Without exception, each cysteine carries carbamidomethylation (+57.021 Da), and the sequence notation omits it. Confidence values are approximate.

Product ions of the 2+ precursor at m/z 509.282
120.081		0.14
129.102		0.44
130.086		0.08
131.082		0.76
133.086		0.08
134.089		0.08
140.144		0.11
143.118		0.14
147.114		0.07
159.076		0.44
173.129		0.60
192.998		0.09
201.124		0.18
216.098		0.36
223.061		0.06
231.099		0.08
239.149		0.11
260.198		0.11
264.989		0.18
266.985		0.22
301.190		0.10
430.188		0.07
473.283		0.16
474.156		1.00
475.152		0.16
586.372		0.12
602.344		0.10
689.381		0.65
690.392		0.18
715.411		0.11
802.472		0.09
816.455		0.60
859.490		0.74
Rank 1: SAGLSNLDLK
ID confidence: 0.99
Modified residues: none
Elemental formula: C43H76N12O16
Cleavages seen: 6 of 9
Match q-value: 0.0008
Stretches of unproven order: S1-A2, N6-D8
Peak annotations:
| m/z | ion |
|---|---|
| 129.10 | y1-H2O |
| 130.09 | y1-NH3 |
| 131.08 | a2 |
| 147.11 | y1 |
| 159.08 | b2 |
| 173.13 | internal LS-CO |
| 201.12 | internal LS |
| 216.10 | b3 |
| 260.20 | y2 |
| 602.34 | y5 |
| 689.38 | y6 |
| 802.47 | y7 |
| 859.49 | y8 |

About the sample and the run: The proteins were cleaved with trypsin. Tandem mass spectra were obtained on LTQ Orbitrap Elite by means of HCD fragmentation.